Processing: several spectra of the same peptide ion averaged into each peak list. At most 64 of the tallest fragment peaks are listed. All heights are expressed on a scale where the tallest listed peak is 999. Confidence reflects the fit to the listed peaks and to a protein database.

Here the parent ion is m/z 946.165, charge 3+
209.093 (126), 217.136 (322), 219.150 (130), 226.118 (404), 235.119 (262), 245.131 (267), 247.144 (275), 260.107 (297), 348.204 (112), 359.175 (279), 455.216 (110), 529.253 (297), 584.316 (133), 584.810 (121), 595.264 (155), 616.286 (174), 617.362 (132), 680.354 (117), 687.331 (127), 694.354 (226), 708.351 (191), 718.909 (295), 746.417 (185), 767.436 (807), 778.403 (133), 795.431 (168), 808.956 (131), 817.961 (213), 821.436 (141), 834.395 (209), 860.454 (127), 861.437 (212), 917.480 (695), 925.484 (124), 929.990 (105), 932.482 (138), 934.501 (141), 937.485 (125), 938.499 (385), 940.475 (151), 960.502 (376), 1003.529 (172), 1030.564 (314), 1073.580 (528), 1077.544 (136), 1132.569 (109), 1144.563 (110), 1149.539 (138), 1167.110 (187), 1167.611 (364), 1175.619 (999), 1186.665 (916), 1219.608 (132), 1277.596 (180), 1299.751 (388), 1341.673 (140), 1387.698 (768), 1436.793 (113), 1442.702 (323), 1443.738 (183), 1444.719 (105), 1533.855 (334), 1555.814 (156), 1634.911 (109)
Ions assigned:
* 746.417 = y8
* 860.454 = y9 +N
* 917.480 = y10 +G
* 1030.564 = y11 +L
* 1167.611 = y12 +H
* 1341.673 = y13 +C[Propionamide]
* 1442.702 = y14 +T
* 1555.814 = y15 +I
* 778.403 = y15^2
* 1077.544 = y20^2
* 1175.619 = y22^2 +PV
* 245.131 = b2 +ML
* 359.175 = b3 +N
* 584.316 = b5 +KP
* 584.810 = b10^2
* 960.502 = b16^2
* 1167.110 = y22-NH3^2
* 217.136 = a2
* 940.475 = precursor-NH3^3
* 455.216 = PVEE internal
Suggested sequence: MLNKPVEELNIITC[Propionamide]HLGNGGSVSAIR (prob. 0.99)
Theoretical neutral mass: 2835.4735 Da; Intensity explained: 34%; Cleavages seen: 14 of 25; Organism: Escherichia coli

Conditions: Taxonomy: Escherichia coli. The experiment used HCD for fragmentation.